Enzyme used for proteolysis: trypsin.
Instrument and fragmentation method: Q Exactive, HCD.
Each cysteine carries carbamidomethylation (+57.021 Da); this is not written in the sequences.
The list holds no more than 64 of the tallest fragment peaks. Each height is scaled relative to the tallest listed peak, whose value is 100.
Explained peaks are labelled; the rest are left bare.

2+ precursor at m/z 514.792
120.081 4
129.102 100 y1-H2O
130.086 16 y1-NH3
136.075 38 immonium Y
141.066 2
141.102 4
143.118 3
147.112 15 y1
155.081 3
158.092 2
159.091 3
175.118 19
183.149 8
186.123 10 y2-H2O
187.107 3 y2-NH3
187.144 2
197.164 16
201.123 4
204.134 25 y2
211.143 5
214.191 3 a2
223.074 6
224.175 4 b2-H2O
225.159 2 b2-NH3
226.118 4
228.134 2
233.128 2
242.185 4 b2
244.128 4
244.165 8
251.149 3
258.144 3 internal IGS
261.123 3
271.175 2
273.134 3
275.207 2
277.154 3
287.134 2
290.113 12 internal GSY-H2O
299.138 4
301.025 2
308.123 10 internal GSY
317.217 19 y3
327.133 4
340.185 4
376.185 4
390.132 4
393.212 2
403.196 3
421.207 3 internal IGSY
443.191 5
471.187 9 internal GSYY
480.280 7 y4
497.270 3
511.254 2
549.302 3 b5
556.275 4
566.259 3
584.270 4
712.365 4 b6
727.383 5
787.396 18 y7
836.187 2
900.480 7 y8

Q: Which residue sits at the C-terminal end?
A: K, that is, lysine.

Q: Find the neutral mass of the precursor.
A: 1027.569 Da; that is (m/z − 1.00728) times 2.

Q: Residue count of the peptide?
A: 9 residues.

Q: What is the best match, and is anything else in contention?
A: KIGSYYLGK
Probability correct: 99%

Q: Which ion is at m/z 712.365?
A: That's b6 at m/z 712.365, in other words the first 6 residues (KIGSYY), charge 1+.

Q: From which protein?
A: RNA polymerase alpha subunit C-terminal domain-containing protein (KsCSTR_05280, Q1Q053, Kuenenia stuttgartiensis), residues 92 to 100.

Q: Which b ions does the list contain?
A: b2, b5 and b6.